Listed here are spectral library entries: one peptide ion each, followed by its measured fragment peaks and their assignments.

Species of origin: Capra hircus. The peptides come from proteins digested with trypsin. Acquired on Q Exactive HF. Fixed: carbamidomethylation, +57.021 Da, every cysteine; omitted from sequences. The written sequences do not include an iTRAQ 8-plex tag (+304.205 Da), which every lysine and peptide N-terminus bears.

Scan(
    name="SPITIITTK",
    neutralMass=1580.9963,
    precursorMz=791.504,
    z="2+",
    mass=np.array([1277.79, 1190.77, 816.50, 798.50, 766.50, 703.43, 685.42, 678.40, 653.41, 602.37, 579.33, 578.32, 574.38, 552.36, 451.31, 425.28, 418.29, 392.24, 374.23, 364.25, 362.23, 312.19, 305.21, 294.18, 227.43, 223.20, 221.19, 219.19, 205.19, 203.18, 201.18, 183.15, 162.09, 159.10, 149.12, 147.11, 145.10, 143.11, 141.09, 139.09]),
    height=np.array([25, 26, 20, 14, 29, 19, 19, 16, 45, 17, 32, 20, 13, 27, 42, 18, 17, 100, 85, 18, 17, 29, 20, 19, 21, 18, 24, 33, 28, 63, 52, 14, 14, 13, 20, 45, 26, 13, 23, 13]),
    label=["", "y8", "b5", "b5-H2O", "y4", "b4", "b4-H2O", "", "y3", "b3", "", "", "a3", "y2", "y1", "", "", "b1", "", "a1", "", "", "cleaved tag", "", "", "", "", "", "", "", "", "", "", "", "", "", "", "", "", ""]
)
Probability correct: 99%

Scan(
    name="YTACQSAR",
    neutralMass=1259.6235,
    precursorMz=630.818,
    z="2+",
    mass=np.array([1120.53, 1118.54, 1114.52, 1100.52, 1042.45, 1040.45, 956.43, 939.40, 938.42, 912.40, 793.36, 749.34, 692.31, 640.36, 621.28, 569.32, 551.31, 468.27, 468.20, 461.25, 444.22, 333.19, 305.21, 289.10, 246.16, 229.13, 203.18, 201.18, 198.09, 178.06, 175.12, 172.14, 163.11, 158.09, 147.11, 147.04, 145.10, 141.10, 133.04, 112.09]),
    height=np.array([19, 20, 15, 5, 9, 5, 100, 7, 7, 6, 38, 8, 18, 11, 14, 8, 5, 17, 5, 7, 6, 6, 5, 12, 6, 6, 13, 23, 6, 9, 44, 5, 7, 13, 14, 8, 6, 5, 19, 8]),
    label=["", "", "", "", "", "", "", "", "", "", "y7", "", "y6", "b3", "y5", "b2", "b2-H2O", "", "", "y4", "y4-NH3", "y3", "cleaved tag", "", "y2", "y2-NH3", "", "", "", "", "y1", "", "", "y1-NH3", "", "", "", "", "immonium C(cam)", "immonium R-NH3"]
)
Probability correct: 99%

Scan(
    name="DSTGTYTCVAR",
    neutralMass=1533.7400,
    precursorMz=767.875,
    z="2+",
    mass=np.array([1394.66, 1392.65, 1388.63, 1374.65, 1370.63, 1316.56, 1230.54, 1195.50, 1186.50, 1115.52, 1071.49, 1028.48, 1012.49, 927.44, 870.40, 748.38, 722.37, 689.32, 665.34, 606.31, 507.27, 472.98, 420.24, 270.15, 262.09, 246.16, 227.42, 221.19, 219.19, 205.19, 203.18, 201.18, 175.12, 163.11, 158.09, 147.11, 136.08, 133.04, 112.09, 110.07]),
    height=np.array([10, 25, 12, 8, 9, 14, 96, 9, 11, 100, 14, 20, 9, 23, 11, 10, 9, 7, 9, 8, 10, 7, 79, 8, 11, 14, 14, 9, 16, 7, 24, 47, 59, 9, 16, 12, 27, 20, 10, 8]),
    label=["", "", "", "", "", "", "", "", "", "y10", "", "y9", "b7-H2O", "y8", "y7", "b5-H2O", "", "", "b4", "y5", "b2", "", "b1", "", "int. TC", "y2", "", "", "", "", "", "", "y1", "", "y1-NH3", "", "immonium Y", "immonium C(cam)", "immonium R-NH3", ""]
)
Probability correct: 99%

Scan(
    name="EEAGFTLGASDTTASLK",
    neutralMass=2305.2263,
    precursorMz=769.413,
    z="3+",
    mass=np.array([1180.61, 1110.59, 1109.57, 1052.55, 939.47, 921.46, 895.45, 838.42, 823.51, 810.42, 722.47, 691.35, 651.43, 634.33, 564.40, 563.30, 517.77, 503.78, 470.24, 461.23, 451.31, 434.25, 305.21, 288.13, 286.10, 223.20, 221.20, 219.19, 205.19, 203.18, 203.07, 201.18, 187.14, 185.09, 171.11, 149.12, 147.11, 145.10, 141.09, 129.07]),
    height=np.array([13, 18, 29, 20, 83, 73, 20, 79, 20, 29, 34, 84, 63, 49, 31, 42, 16, 12, 29, 36, 100, 53, 22, 14, 13, 20, 26, 33, 17, 26, 14, 39, 13, 21, 13, 15, 18, 21, 13, 12]),
    label=["b9", "", "b8", "b7", "b6", "b6-H2O", "", "b5", "y5", "a5", "y4", "b4", "y3", "b3", "y2", "b2", "", "", "", "", "y1", "b1", "cleaved tag", "", "", "", "", "", "", "", "int. SD", "", "", "", "int. LG", "", "", "", "", "int. AG"]
)
Probability correct: 99%

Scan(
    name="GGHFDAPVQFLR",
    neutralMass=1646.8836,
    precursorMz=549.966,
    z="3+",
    mass=np.array([1093.58, 945.52, 830.48, 818.40, 759.45, 662.41, 563.33, 556.31, 528.31, 451.31, 445.23, 419.25, 409.71, 391.26, 380.26, 379.75, 362.23, 331.73, 325.19, 323.22, 278.66, 264.66, 263.10, 228.13, 227.43, 221.19, 219.19, 205.19, 203.18, 201.18, 197.13, 175.12, 169.13, 159.10, 153.11, 149.12, 147.11, 145.10, 110.07, 101.07]),
    height=np.array([4, 6, 14, 4, 18, 5, 7, 14, 15, 10, 4, 56, 24, 9, 7, 5, 15, 4, 10, 4, 27, 34, 4, 12, 4, 5, 7, 4, 5, 7, 5, 16, 9, 4, 5, 3, 7, 4, 100, 5]),
    label=["", "y8", "y7", "b5", "y6", "y5", "y4", "b3", "a3", "", "b6^2+", "b2", "b5^2+", "a2", "", "", "b1", "", "int. PVQ", "", "b3^2+", "", "int. FD", "int. VQ", "", "", "", "", "", "", "", "y1", "", "", "", "", "", "", "immonium H", "immonium Q"]
)
Probability correct: 99%

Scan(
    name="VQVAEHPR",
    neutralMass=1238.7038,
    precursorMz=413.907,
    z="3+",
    mass=np.array([787.90, 708.38, 609.31, 532.34, 480.46, 409.23, 404.27, 398.11, 338.14, 305.21, 272.17, 255.15, 227.43, 205.68, 175.12, 171.16, 171.13, 171.11, 171.06, 171.04, 163.11, 153.11, 136.08, 134.83, 132.00, 110.07, 101.07]),
    height=np.array([14, 15, 37, 31, 15, 26, 63, 14, 13, 23, 49, 22, 26, 13, 18, 15, 14, 16, 20, 15, 16, 100, 14, 14, 14, 67, 36]),
    label=["", "y6", "y5", "b2", "", "y3", "b1", "", "", "cleaved tag", "y2", "y2-NH3", "", "", "y1", "", "", "", "", "", "", "", "", "", "", "immonium H", "immonium Q"]
)
Probability correct: 99%